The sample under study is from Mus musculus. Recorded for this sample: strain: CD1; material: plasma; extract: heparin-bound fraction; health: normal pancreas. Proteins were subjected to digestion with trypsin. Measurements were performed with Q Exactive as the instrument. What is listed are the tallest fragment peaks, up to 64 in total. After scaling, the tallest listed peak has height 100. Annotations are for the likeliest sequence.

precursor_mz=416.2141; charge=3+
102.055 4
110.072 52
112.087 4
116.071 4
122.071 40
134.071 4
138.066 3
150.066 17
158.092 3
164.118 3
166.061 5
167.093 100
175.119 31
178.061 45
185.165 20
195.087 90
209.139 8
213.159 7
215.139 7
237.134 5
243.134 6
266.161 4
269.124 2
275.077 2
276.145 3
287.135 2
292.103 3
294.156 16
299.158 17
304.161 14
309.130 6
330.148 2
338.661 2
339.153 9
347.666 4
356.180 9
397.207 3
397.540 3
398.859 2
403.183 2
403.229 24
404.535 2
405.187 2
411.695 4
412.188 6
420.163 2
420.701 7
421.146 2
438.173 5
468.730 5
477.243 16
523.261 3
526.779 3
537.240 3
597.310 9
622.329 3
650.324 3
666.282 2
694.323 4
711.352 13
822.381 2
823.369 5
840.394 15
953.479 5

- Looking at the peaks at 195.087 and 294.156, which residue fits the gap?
  Gap of 99.069 observed, consistent with residue mass 99.068 for valine (V).

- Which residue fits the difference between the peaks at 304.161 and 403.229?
  Gap: 99.068 | Match: valine (V) | Residue mass: 99.068

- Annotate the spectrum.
  175.12 = y1 +R; 304.16 = y2 +E; 403.23 = y3 +V; 597.31 = y4 +H[+57.0215]; 299.16 = y4^2; 711.35 = y5 +N; 356.18 = y5^2; 840.39 = y6 +E; 420.70 = y6^2; 953.48 = y7 +L; 477.24 = y7^2; 526.78 = y8^2 +V; 397.21 = y9^3 +H; 195.09 = b2 +GH; 294.16 = b3 +V; 650.32 = b6 +LEN; 158.09 = y1-NH3; 287.14 = y2-NH3; 694.32 = y5-NH3; 347.67 = y5-NH3^2; 822.38 = y6-H2O; 823.37 = y6-NH3; 411.70 = y6-H2O^2; 412.19 = y6-NH3^2; 468.73 = y7-NH3^2; 276.15 = b3-H2O; 167.09 = a2; 266.16 = a3; 622.33 = a6; 185.17 = internal VL-CO; 209.14 = internal HV-CO; 213.16 = internal VL; 215.14 = internal LE-CO; 237.13 = internal HV; 243.13 = internal LE; 309.13 = internal NH[+57.0215]; 420.16 = internal ENH[+57.0215]-H2O; 438.17 = internal ENH[+57.0215]; 537.24 = internal ENH[+57.0215]V; 102.06 = immonium E; 110.07 = immonium H; 112.09 = immonium R-NH3; 397.54 = y9^3 isotope

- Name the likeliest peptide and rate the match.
  GHVLENH[+57.0215]VER
ID confidence: high
Could also be: none in contention